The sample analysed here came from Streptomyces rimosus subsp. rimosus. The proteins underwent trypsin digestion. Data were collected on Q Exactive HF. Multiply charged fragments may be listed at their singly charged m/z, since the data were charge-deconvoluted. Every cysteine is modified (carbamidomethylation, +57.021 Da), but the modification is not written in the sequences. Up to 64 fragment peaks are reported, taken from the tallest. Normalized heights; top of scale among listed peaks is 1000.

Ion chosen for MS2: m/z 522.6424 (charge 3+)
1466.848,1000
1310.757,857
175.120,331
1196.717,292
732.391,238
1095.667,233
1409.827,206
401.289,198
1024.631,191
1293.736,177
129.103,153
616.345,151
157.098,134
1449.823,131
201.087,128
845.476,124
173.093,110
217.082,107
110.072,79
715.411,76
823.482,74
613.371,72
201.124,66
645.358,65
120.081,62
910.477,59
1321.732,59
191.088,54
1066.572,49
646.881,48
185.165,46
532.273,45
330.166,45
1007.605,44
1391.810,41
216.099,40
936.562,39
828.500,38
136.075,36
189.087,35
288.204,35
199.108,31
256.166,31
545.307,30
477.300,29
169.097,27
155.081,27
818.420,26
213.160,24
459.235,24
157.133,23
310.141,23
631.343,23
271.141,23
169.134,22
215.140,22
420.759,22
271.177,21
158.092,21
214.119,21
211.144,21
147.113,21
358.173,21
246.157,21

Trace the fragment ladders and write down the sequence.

The precursor ion (m/z 522.6424, charge 3+) has a neutral mass of 1564.905 Da.

y series | from C-terminus | start H2O + H+ (19.018):
y1 175.120: +156.102 = R
y2 288.204: +113.084 = L/I
y3 401.289: +113.085 = L/I
y5 613.371: +212.082 = possibly D + P (order not shown)
y 1024.631: +411.260 = a gap of unknown composition
y 1095.667: +71.036 = A
y 1196.717: +101.050 = T
y 1310.757: +114.040 = N
y 1409.827: +99.070 = V
y 1466.848: +57.021 = G
From the end of the y ladder to the whole peptide (MH+): 99.06 = V

Reading from the N-terminal end, the b series starts at a proton (1.007):
b 157.098: +156.091 = possibly R, or G + V (order not shown)
b 256.166: +99.068 = V
b 1391.810: +1135.644 = a gap of unknown composition
Difference between MH+ less water and the last b ion: 156.09 = R

The steps fix VGVNTA(411.260 Da)(212.082 Da)LLR, where a mass stands for residues that they leave open. L is written for L/I.

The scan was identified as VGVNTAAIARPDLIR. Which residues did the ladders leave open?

411.260 = AIAR (calculated 411.259)
212.082 = PD (calculated 212.080)
The peptide's calculated mass is 1564.905 Da.

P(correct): 99%
Matched peaks: 175.120: y(1), 288.204: y(2), 401.289: y(3), 613.371: y(5), 420.759: y(7)²⁺, 477.300: y(8)²⁺, 1024.631: y(9), 1095.667: y(10), 1196.717: y(11), 1310.757: y(12), 1409.827: y(13), 1466.848: y(14), 157.098: b(2), 256.166: b(3), 1391.810: b(14), 158.092: y(1)-NH3, 271.177: y(2)-NH3, 823.482: y(7)-NH3, 936.562: y(8)-NH3, 1007.605: y(9)-NH3, 1293.736: y(12)-NH3, 646.881: y(12)-H2O²⁺, 1449.823: y(14)-NH3, 129.103: a(2), 155.081: internal-TA-H2O, 173.093: internal-TA, 214.119: internal-VN, 216.099: internal-NT, 271.141: internal-GVN, 358.173: internal-NTAA